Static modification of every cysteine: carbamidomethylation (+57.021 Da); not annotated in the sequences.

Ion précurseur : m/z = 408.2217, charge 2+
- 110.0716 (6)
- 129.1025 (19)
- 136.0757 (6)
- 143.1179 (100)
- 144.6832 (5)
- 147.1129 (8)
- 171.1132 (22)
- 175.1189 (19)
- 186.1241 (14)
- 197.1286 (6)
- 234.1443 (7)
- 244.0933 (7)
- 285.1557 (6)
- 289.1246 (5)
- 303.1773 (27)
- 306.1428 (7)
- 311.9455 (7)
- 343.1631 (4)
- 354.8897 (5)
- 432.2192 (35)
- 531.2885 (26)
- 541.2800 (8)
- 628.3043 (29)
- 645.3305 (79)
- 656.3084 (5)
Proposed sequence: GLNVEQR
Confidence in the match: secure, 99%
Theoretical neutral mass: 814.4297 Da
Bond coverage: 5 of 6
Observed mass: 814.429 Da
Order taken from the database: G1-L2
Peak assignments: y(1) 175.1189 | y(2) 303.1773 | y(3) 432.2192 | y(4) 531.2885 | y(5) 645.3305 | b(2) 171.1132 | b(3) 285.1557 | y(5)-NH3 628.3043 | a(2) 143.1179 | int. NVE 343.1631

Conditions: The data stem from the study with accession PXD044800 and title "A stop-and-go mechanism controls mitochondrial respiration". The sample under study is from Saccharomyces cerevisiae. Mitochondria solubilised in digitonin for blue-native PAGE slices, or in Laemmli buffer for SDS-PAGE sections; in-gel tryptic digestion; nano-LC C18 reversed phase; Orbitrap Exploris 480, positive mode, data-dependent HCD MS/MS, label-free. Recorded for this sample: material: mitochondria. Enzyme: trypsin. Note that the instrument was Orbitrap Exploris 480.